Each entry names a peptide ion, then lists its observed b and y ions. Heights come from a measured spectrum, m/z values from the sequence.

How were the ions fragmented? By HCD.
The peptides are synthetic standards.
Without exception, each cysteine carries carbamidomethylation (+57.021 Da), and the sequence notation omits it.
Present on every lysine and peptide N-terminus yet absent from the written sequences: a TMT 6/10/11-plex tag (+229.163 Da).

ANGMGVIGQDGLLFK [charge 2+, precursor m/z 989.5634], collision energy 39
301.207 : 28 (b_1)
376.276 : 100 (y_1)
415.250 : 25 (b_2)
472.272 : 27 (b_3)
523.344 : 56 (y_2)
603.312 : 25 (b_4)
636.428 : 31 (y_3)
660.334 : 52 (b_5)
749.512 : 5 (y_4)
759.402 : 62 (b_6)
806.534 : 46 (y_5)
872.486 : 33 (b_7)
921.561 : 12 (y_6)
929.508 : 11 (b_8)
1049.619 : 4 (y_7)
1057.566 : 8 (b_9)
1106.641 : 17 (y_8)
1172.593 : 16 (b_10)
1219.725 : 4 (y_9)
1229.615 : 7 (b_11)
1342.699 : 6 (b_12)
1455.783 : 4 (b_13)

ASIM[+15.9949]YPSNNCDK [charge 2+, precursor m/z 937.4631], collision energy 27
301.207 : 29 (b_1)
376.276 : 100 (y_1)
388.239 : 19 (b_2)
491.303 : 6 (y_2)
501.323 : 33 (b_3)
532.256 : 6 (y_7²⁺)
613.787 : 3 (y_8²⁺)
648.359 : 30 (b_4)
687.305 : 2 (y_9²⁺)
765.376 : 8 (y_4)
787.363 : 3 (y_11²⁺)
811.422 : 45 (b_5)
879.419 : 7 (y_5)
966.451 : 7 (y_6)
995.507 : 3 (b_7)
1063.504 : 65 (y_7)
1109.550 : 3 (b_8)
1223.593 : 3 (b_9)
1226.567 : 16 (y_8)
1373.603 : 10 (y_9)
1486.687 : 3 (y_10)
1498.650 : 16 (b_11)
1573.719 : 4 (y_11)

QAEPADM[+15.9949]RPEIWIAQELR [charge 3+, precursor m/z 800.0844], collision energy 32
175.119 : 11 (y_1)
288.203 : 12 (y_2)
358.229 : 6 (b_1)
429.266 : 4 (b_2)
558.308 : 13 (b_3)
572.785 : 2 (b_8²⁺)
616.341 : 4 (y_5)
685.832 : 1 (b_10²⁺)
705.896 : 2 (y_11²⁺)
726.398 : 3 (b_5)
729.425 : 2 (y_6)
742.374 : 2 (b_11²⁺)
779.414 : 100 (y_12²⁺)
835.414 : 2 (b_12²⁺)
841.425 : 34 (b_6)
891.956 : 1 (b_13²⁺)
915.505 : 4 (y_7)
920.972 : 3 (y_15²⁺)
927.474 : 2 (b_14²⁺)
991.504 : 2 (b_15²⁺)
1021.012 : 2 (y_17²⁺)
1028.589 : 3 (y_8)
1056.025 : 4 (b_16²⁺)
1112.567 : 2 (b_17²⁺)
1254.684 : 7 (y_10)

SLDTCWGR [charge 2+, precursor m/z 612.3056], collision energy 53
175.119 : 58 (y_1)
232.140 : 17 (y_2)
317.202 : 57 (b_1)
340.153 : 5 (y_5²⁺)
418.220 : 9 (y_3)
430.286 : 26 (b_2)
545.313 : 100 (b_3)
578.250 : 5 (y_4)
646.361 : 9 (b_4)
679.298 : 11 (y_5)
806.392 : 2 (b_5)

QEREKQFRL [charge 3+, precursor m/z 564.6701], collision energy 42
120.081 : 16 (F immonium)
132.102 : 3 (y_1)
288.203 : 8 (y_2)
322.190 : 22 (b_3²⁺)
358.229 : 27 (b_1)
386.711 : 3 (b_4²⁺)
435.271 : 5 (y_3)
460.798 : 11 (y_5²⁺)
487.271 : 32 (b_2)
525.319 : 8 (y_6²⁺)
563.330 : 8 (y_4)
565.340 : 100 (b_5²⁺)
603.369 : 19 (y_7²⁺)
629.369 : 8 (b_6²⁺)
643.372 : 3 (b_3)
667.891 : 3 (y_8²⁺)
772.415 : 8 (b_4)
920.588 : 5 (y_5)

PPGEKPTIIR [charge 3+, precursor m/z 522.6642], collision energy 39
175.119 : 100 (y_1)
288.203 : 6 (y_2)
327.223 : 3 (b_1)
401.287 : 2 (y_3)
478.826 : 18 (y_6²⁺)
481.297 : 5 (b_3)
484.302 : 59 (b_5²⁺)
532.829 : 3 (b_6²⁺)
571.858 : 9 (y_8²⁺)
583.353 : 56 (b_7²⁺)
599.388 : 20 (y_5)
610.340 : 13 (b_4)
620.385 : 60 (y_9²⁺)
639.895 : 49 (b_8²⁺)
696.437 : 40 (b_9²⁺)
1142.709 : 4 (y_8)
1239.762 : 21 (y_9)

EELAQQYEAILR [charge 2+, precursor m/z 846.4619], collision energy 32
175.119 : 93 (y_1)
288.203 : 20 (y_2)
359.213 : 64 (b_1)
401.287 : 9 (y_3)
472.324 : 73 (y_4)
488.255 : 98 (b_2)
601.339 : 76 (b_3)
672.377 : 67 (b_4)
764.430 : 24 (y_6)
800.435 : 64 (b_5)
892.489 : 27 (y_7)
928.494 : 76 (b_6)
1020.547 : 41 (y_8)
1091.584 : 100 (y_9)
1204.668 : 66 (y_10)
1220.600 : 56 (b_8)
1291.637 : 60 (b_9)
1333.711 : 63 (y_11)
1404.721 : 35 (b_10)
1517.805 : 29 (b_11)

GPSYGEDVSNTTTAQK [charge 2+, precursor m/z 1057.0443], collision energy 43
287.192 : 48 (b_1)
376.276 : 60 (y_1)
384.244 : 5 (b_2)
471.276 : 31 (b_3)
504.334 : 27 (y_2)
575.371 : 33 (y_3)
634.340 : 26 (b_4)
676.419 : 17 (y_4)
691.361 : 17 (b_5)
777.467 : 12 (y_5)
820.404 : 18 (b_6)
878.514 : 8 (y_6)
935.431 : 100 (b_7)
992.557 : 7 (y_7)
1034.499 : 16 (b_8)
1079.589 : 10 (y_8)
1121.531 : 8 (b_9)
1178.658 : 3 (y_9)
1235.574 : 9 (b_10)